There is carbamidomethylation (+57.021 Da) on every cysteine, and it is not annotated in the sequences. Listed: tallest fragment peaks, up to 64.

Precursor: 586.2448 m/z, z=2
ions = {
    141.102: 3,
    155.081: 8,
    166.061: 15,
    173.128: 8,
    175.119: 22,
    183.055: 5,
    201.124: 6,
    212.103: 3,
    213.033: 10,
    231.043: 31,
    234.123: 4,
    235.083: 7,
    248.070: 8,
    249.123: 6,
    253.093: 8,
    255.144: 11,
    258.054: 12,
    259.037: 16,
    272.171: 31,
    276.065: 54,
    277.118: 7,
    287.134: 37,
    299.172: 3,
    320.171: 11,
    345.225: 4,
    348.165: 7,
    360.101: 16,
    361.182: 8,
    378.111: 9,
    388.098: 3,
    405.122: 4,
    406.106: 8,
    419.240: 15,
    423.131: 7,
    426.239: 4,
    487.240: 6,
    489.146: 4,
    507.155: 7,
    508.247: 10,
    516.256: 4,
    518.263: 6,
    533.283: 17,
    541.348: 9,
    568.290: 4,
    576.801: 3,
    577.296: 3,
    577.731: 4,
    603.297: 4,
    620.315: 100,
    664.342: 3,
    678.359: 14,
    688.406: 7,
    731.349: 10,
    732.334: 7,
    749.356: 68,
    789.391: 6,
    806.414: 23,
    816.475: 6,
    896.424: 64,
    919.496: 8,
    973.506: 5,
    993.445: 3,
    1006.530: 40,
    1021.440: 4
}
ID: CN(+0.98)FESNFPR
Certainty: 0.99
Modified residues: deamidation on N2
Calculated monoisotopic mass: 1170.4764 Da
Intensity explained: 56%
Bonds covered: 7 of 8
Protein: Chromosome alignment-maintaining phosphoprotein 1 (CHAMP1, Q96JM3)
Residues: 770-778
Taxon: Homo sapiens
Observed mass: 1170.475 Da
Residues the ladder does not order: C1-N2
Explained peaks: 175.119 is y1 | 272.171 is y2 | 419.240 is y3 | 533.283 is y4 | 620.315 is y5 | 749.356 is y6 | 896.424 is y7 | 276.065 is b2 | 423.131 is b3 | 255.144 is y2-NH3 | 516.256 is y4-NH3 | 731.349 is y6-H2O | 732.334 is y6-NH3 | 993.445 is y8-H2O | 258.054 is b2-H2O | 259.037 is b2-NH3 | 405.122 is b3-H2O | 406.106 is b3-NH3 | 248.070 is a2 | 577.731 is p-NH3 2+ | 249.123 is internal-FE-CO | 277.118 is internal-FE

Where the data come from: Sample: Homo sapiens. Recorded for this sample: run type: fraction series; strain: Jurkat; material: cell lysate; extract: ubiquitinated peptides (COFRADIC enrichment); method: Q Exactive. Proteins were proteolysed with trypsin. Fragmented by HCD.